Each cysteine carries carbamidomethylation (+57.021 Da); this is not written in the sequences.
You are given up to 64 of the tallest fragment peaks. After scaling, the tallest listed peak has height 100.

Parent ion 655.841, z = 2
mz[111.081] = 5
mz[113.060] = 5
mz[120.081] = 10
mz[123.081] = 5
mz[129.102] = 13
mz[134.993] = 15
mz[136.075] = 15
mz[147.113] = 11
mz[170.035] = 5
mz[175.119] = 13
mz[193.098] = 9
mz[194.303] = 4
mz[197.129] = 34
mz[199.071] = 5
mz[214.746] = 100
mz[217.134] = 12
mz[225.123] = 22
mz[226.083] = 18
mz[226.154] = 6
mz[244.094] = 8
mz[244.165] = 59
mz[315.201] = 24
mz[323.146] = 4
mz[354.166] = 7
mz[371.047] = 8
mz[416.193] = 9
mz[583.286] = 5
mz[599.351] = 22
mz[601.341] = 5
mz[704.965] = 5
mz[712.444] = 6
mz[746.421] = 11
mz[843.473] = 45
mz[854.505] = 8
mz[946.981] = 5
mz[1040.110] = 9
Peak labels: y2 at 244.165; y8 at 843.473; a2 at 197.129; y3 at 315.201; y6 at 599.351; b2 at 225.123; internal EN-H2O at 226.083; y1-H2O at 129.102; y1 at 147.113; y7 at 746.421; imm(F) at 120.081; internal NPFG at 416.193; internal EN at 244.094; b3 at 354.166; y2-H2O at 226.154
Top hit: (pyro)-QLENPFGNIAPK
Probability: 0.99
Calculated monoisotopic mass: 1309.6667 Da
Bond coverage: 8 of 11
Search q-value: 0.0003
Species: Brachypodium distachyon

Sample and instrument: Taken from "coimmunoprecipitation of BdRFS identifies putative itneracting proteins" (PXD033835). The sample was taken from Brachypodium distachyon. Conditions of this sample: material: leaf; health: healthy; extract: co-immunoprecipitation eluate, in-gel trypsin digest. Proteolysis was carried out with trypsin. The instrument used was Q Exactive HF. The peak lists were processed by MaxQuant, which moves fragments of known charge to their 1+ m/z.